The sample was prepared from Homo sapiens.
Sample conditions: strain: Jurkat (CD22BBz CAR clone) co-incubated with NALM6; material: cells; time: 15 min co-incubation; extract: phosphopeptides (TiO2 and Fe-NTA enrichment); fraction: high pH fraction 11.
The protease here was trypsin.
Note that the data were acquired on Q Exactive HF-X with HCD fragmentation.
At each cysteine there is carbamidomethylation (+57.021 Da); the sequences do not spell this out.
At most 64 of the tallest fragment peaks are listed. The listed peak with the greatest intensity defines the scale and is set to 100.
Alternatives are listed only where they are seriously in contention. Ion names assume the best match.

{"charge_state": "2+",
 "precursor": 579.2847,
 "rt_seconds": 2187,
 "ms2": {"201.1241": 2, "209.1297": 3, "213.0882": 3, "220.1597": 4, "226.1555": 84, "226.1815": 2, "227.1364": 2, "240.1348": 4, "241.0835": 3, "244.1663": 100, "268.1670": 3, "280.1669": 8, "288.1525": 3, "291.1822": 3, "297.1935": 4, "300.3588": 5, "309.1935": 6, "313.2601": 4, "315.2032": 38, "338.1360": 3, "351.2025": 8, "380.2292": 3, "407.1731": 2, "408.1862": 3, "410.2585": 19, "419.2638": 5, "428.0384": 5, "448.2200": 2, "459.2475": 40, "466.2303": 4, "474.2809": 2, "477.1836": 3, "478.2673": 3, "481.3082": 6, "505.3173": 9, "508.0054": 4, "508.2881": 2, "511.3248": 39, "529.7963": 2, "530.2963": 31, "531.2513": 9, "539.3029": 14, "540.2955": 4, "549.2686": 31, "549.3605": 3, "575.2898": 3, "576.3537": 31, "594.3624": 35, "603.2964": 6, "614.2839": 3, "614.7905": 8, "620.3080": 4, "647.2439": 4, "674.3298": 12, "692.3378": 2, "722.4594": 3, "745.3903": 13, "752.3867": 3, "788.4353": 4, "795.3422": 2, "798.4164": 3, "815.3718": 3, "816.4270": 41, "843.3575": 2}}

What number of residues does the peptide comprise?
Its length is 10 residues.

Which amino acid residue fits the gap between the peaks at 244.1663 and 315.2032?
The two peaks differ by 71.0369; this matches alanine (A), residue mass 71.0371.

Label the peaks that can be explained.
- 244.1663: y2 +PK
- 315.2032: y3 +A
- 511.3248: y5 +PV
- 692.3378: y6 +T[+79.9663]
- 459.2475: y8(2+) +PK
- 241.0835: b2 +[-17.0265]-QE
- 338.1360: b3 +P
- 466.2303: b4 +K
- 647.2439: b5 +T[+79.9663]
- 226.1555: y2-H2O
- 227.1364: y2-NH3
- 297.1935: y3-H2O
- 594.3624: y6-H3PO4
- 674.3298: y6-H2O
- 722.4594: y7-H3PO4
- 410.2585: y8-H3PO4(2+)
- 448.2200: b4-H2O
- 549.2686: b5-H3PO4
- 745.3903: b7-H3PO4
- 816.4270: b8-H3PO4
- 213.0882: a2
- 530.2963: prec-H3PO4(2+)
- 268.1670: int(PVA)
- 407.1731: int(PKT[+79.9663])

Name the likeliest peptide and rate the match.
[-17.0265]-QEPKT[+79.9663]PVAPK
Conf.: 99%

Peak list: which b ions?
b2, b3, b4 and b5.

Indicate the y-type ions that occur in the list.
y2, y3, y5, y6 and y8.

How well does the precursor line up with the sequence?
That is an error of +1.6 ppm, since the calculated m/z is 579.2837.

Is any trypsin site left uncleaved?
1 skipped, after K4.